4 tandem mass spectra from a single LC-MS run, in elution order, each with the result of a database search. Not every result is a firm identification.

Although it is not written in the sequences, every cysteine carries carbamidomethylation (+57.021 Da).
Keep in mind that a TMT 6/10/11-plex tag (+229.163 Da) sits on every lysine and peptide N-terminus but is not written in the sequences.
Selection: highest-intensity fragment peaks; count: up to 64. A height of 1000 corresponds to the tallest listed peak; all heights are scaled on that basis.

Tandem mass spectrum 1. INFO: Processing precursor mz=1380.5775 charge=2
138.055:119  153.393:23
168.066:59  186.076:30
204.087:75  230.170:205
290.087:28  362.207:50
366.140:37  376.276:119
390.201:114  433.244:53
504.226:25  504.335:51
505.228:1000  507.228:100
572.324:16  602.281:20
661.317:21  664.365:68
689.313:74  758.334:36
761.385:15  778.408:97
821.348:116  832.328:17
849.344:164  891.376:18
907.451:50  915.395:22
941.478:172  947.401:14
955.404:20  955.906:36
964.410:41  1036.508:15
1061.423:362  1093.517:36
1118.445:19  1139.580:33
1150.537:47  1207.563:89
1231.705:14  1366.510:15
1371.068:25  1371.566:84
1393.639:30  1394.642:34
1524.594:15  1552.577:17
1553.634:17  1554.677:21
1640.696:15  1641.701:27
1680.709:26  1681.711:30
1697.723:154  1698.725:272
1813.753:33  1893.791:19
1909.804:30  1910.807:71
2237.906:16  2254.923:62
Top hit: CDPSCPN[Deamidated]GSCWGGGEENCQK isolated at M+2 (90%)
Explained peaks: b(2) (505.228), b(7) (1061.423), y(13) 13C (1698.725), tag ion (230.170), b(5) (849.344), y(13) (1697.723), y(1) (376.276), a(5) (821.348), b(1) (390.201), y(4) (778.408), y(9) (1207.563), prec-NH3^2 13C (1371.566), b(4) (689.313), y(15) 13C (1910.807), y(3) (664.365), y(2) (504.335), a(1) (362.207), y(5) (907.451), y(8) (1150.537), y(15)^2 13C (955.906), y(7) (1093.517), y(10) 13C (1394.642), y(13)-NH3 13C (1681.711), y(15) (1909.804), y(10) (1393.639), y(12) 13C (1641.701), y(13)-NH3 (1680.709), prec-NH3^2 (1371.068), a(4) (661.317), y(15)^2 (955.404), b(3) (602.281), b(8) (1118.445), y(4)-NH3 (761.385), y(12) (1640.696)

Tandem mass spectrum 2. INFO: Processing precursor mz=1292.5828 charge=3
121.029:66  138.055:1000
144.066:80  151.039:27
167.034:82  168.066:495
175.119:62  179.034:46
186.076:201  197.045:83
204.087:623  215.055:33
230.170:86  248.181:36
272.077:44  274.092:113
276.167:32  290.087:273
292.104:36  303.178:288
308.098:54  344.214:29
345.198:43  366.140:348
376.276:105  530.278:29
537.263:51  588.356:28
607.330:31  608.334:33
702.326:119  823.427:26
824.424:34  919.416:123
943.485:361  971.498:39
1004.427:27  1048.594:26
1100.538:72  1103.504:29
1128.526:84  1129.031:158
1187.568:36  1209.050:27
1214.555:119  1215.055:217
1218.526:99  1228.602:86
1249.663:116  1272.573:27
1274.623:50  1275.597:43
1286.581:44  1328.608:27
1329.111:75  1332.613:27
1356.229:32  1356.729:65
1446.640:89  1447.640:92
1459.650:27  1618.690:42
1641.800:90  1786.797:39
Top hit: NGEGDACAVDIDGDGILNERDNCQYVYNVDQR isolated at M+2 (60%); else NGEGDACAVDIDGDGILNERDNCQYVYN[Deamidated]VDQR isolated at M+1 (10%); else NGEGDACAVDIDGDGILNERDN[Deamidated]CQYVYNVDQR isolated at M+1 (10%); else NGEGDACAVDIDGDGILN[Deamidated]ERDNCQYVYNVDQR isolated at M+1 (5%)
A deamidated peptide is hard to tell from a heavier isotope of the unmodified one.
Explained peaks for the leading candidate: y(2) (303.178), y(20)^2 13C (1215.055), y(18)^2 13C (1129.031), y(20)^2 (1214.555), b(5) (702.326), b(10) (1218.526), b(12) 13C (1447.640), b(12) (1446.640), tag ion (230.170), y(18)^2 (1128.526), y(22)^2 13C (1329.111), y(1) (175.119), b(14) (1618.690), b(1) (344.214), b(9) (1103.504), b(3) (530.278), y(22)^2 (1328.608), b(8) (1004.427)

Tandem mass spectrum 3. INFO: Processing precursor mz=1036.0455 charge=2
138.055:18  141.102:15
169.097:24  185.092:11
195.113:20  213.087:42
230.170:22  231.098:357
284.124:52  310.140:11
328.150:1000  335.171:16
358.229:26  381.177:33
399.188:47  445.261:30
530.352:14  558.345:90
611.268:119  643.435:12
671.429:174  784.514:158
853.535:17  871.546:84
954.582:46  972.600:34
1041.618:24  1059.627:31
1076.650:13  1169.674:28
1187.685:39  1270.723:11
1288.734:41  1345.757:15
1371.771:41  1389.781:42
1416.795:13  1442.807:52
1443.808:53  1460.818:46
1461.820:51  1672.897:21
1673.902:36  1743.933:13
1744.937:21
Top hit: QSLILSTSQTTAPDAPPD (99%)
Explained peaks: y(3) (328.150), y(2) (231.098), b(4) (671.429), b(5) (784.514), y(6) (611.268), b(3) (558.345), b(6) (871.546), b(12)-H2O 13C (1443.808), b(12)-H2O (1442.807), int(APD) (284.124), b(12) 13C (1461.820), y(4) (399.188), b(7)-H2O (954.582), b(12) (1460.818), b(11) (1389.781), y(2)-H2O (213.087), b(11)-H2O (1371.771), b(10) (1288.734), b(9) (1187.685), b(14) 13C (1673.902), b(7) (972.600), y(4)-H2O (381.177), b(8) (1059.627), b(2) (445.261), b(9)-H2O (1169.674), b(1) (358.229), b(8)-H2O (1041.618), int(AP) (169.097), tag ion (230.170), b(14) (1672.897), b(15) 13C (1744.937), int(PP) (195.113), b(6)-H2O (853.535), int(AP-CO) (141.102), a(3) (530.352), b(15) (1743.933), a(4) (643.435), b(10)-H2O (1270.723), y(3)-H2O (310.140)

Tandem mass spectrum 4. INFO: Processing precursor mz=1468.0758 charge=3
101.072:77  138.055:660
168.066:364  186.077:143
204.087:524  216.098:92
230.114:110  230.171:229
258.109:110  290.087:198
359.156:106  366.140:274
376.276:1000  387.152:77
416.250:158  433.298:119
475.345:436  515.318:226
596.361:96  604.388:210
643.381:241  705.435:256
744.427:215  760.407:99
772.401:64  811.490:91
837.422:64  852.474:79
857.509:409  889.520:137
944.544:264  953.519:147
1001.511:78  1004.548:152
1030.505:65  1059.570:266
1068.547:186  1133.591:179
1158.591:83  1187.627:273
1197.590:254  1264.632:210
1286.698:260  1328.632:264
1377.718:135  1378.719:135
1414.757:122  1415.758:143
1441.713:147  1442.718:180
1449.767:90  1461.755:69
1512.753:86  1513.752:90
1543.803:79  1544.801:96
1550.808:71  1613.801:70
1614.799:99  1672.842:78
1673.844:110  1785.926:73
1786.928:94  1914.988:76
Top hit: WVQTLSDQVQEELQSSQVTQELTALMEDTM[Oxidation]TEVK isolated at M+3 (85%); else WVQTLSDQVQEELQ[Deamidated]SSQVTQELTALMEDTM[Oxidation]TEVK isolated at M+2 (10%)
A deamidated peptide is hard to tell from a heavier isotope of the unmodified one.
Explained peaks for the leading candidate: y(1) (376.276), y(2) (475.345), b(5) (857.509), b(8) (1187.627), b(7) (1059.570), b(6) (944.544), y(9) (1328.632), b(9) (1286.698), y(4) (705.435), y(8) (1197.590), b(3) (643.381), tag ion (230.171), b(2) (515.318), b(4) (744.427), y(9)-CH4SO (1264.632), y(3) (604.388), y(7) (1068.547), y(10) 13C (1442.718), y(8)-CH4SO (1133.591), b(1) (416.250), y(7)-CH4SO (1004.548), y(10) (1441.713), y(6) (953.519), b(10) 13C (1415.758), y(6)-CH4SO (889.520), y(10)-CH4SO (1377.718), y(10)-CH4SO 13C (1378.719), b(10) (1414.757), b(12) 13C (1673.844), int(QE) (258.109), int(QT) (230.114), int(TQE) (359.156), y(12) 13C (1614.799), b(11) 13C (1544.801), b(13) 13C (1786.928), int(QS) (216.098), y(11) 13C (1513.752), y(11) (1512.753), b(11) (1543.803), y(5) (852.474), b(12) (1672.842), Imm-Q (101.072), int(QEE) (387.152), b(13) (1785.926), y(12) (1613.801)

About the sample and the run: Organism of origin: Mus musculus. Recorded for this sample: strain: NOD; fraction: HiRIEF fraction 01. Protein cleavage by trypsin. Instrument: Q Exactive HF; fragmentation: HCD.